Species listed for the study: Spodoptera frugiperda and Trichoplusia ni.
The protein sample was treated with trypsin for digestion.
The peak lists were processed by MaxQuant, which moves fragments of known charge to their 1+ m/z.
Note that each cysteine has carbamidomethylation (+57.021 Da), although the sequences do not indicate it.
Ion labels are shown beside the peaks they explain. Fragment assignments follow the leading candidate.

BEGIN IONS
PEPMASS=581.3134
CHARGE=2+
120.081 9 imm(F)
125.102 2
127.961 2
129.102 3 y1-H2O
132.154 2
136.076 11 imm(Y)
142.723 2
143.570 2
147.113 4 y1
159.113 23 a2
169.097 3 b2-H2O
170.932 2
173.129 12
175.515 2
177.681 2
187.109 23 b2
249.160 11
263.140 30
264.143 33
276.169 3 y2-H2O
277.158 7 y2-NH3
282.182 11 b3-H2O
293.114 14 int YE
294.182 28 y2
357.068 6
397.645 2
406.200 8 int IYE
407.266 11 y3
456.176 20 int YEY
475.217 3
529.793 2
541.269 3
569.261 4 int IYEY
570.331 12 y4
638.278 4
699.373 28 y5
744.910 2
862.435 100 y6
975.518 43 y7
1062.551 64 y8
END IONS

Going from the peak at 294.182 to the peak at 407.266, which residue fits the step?
The residue mass of leucine or isoleucine (L/I) is 113.084, which matches the gap of 113.084.

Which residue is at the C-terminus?
K, lysine.

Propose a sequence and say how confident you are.
VSIYEYLFK
Confidence in the match: very high, 99%

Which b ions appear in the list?
b2.

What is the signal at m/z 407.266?
m/z 407.266 is due to y3, that is, the last 3 residues (LFK), charge 1+.

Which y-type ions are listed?
y1, y2, y3, y4, y5, y6, y7 and y8.